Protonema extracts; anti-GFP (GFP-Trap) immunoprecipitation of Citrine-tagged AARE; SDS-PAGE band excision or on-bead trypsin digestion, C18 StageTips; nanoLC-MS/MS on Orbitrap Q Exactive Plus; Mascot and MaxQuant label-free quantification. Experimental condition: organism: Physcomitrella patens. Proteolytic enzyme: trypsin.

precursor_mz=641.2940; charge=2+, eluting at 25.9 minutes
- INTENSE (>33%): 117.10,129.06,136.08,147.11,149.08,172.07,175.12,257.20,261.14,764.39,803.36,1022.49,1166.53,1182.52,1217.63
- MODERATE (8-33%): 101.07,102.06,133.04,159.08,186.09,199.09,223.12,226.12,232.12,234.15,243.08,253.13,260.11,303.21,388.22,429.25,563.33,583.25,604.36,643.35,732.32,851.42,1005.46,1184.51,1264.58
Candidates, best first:
1. VC(cam)GNSC(cam)GMIRK: 99%
PTMs: carbamidomethylation on C2 and carbamidomethylation on C6
Theoretical neutral mass: 1280.5788 Da
Share of listed intensity explained: 28%
Residues the ladder does not order: G3-N4, G7-I9
Peak assignments: 133.04 is immonium C(cam); 147.11 is y1; 260.11 is b2; 303.21 is y2; 583.25 is y10-NH3²⁺; 604.36 is y5; 764.39 is y6; 851.42 is y7; 1005.46 is y9-NH3; 1022.49 is y9; 1182.52 is y10